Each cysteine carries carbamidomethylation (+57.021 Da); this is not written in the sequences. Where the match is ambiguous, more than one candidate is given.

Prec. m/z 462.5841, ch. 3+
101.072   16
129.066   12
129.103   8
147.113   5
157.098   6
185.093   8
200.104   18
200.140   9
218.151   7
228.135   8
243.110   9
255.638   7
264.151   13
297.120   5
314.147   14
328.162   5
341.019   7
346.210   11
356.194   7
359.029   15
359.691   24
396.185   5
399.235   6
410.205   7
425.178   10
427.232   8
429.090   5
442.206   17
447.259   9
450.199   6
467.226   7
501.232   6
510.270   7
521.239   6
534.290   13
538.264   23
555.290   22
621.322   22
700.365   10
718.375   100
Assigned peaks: 147.113 y1+ +K | 218.151 y2+ +A | 346.210 y4+ +GA | 447.259 y5+ +T | 534.290 y6+ +S | 621.322 y7+ +S | 718.375 y8+ +P | 359.691 y8++ | 129.066 b2+ +GA | 200.104 b3+ +A | 328.162 b4+ +Q | 442.206 b5+ +N | 555.290 b6+ +I | 129.103 y1-H2O+ | 200.140 y2-H2O+ | 700.365 y8-H2O+ | 425.178 b5-NH3+ | 538.264 b6-NH3+ | 101.072 a2+ | 157.098 internal-PS-CO | 185.093 internal-PS | 228.135 internal-NI | 243.110 internal-QN | 314.147 internal-AQN | 356.194 internal-QNI | 427.232 internal-AQNI | 501.232 internal-PSSTGA
Proposed peptides:
* GAAQNIIPSSTGAAK (high, 99%)
Modified residues: none | Chemical formula: C58H100N18O21 | Backbone bonds with an ion: 12 of 14 | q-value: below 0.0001 | From protein: Glyceraldehyde-3-phosphate dehydrogenase (FUG_LOCUS356247, A0A2H3FL45) | Residues: 201-215 | Precursor neutral mass: 1384.730 Da

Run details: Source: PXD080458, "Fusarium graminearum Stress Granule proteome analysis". The biological material was derived from Fusarium graminearum. Experimental condition: extract: stress granule-enriched fraction. The digestion used trypsin. Data acquired on Q Exactive.